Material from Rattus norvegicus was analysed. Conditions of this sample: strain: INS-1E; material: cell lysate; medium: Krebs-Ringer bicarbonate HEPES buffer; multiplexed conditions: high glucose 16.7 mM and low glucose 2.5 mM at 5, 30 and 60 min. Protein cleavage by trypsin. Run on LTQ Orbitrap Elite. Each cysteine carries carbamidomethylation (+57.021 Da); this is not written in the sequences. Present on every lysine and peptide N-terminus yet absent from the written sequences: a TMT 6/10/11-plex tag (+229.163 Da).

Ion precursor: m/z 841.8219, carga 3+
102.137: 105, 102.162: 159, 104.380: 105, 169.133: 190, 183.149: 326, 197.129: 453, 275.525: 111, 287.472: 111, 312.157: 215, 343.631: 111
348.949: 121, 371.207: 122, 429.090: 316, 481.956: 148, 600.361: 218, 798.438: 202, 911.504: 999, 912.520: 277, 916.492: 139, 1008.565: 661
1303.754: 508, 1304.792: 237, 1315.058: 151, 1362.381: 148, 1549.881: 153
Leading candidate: VSPSPVDPIVPVVPIGPPPAGFR
Estimated confidence: 0.90
Molecular formula: C117[13C]4H192N27[15N]O30 | Precursor error: -1.0 ppm | Matched intensity: 57% | Backbone bonds with an ion: 6 of 22 | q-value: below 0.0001 | Measured neutral mass: 2522.444 Da | Order not shown by the fragments: V1-S4, P5-D7, I9-V10, P11-I15, P17-R23
Peak assignments:
371.207: y7++
798.438: y8
1303.754: y13
600.361: b4
911.504: b7
1008.565: b8
169.133: internal PV-CO
197.129: internal PV
312.157: internal PVD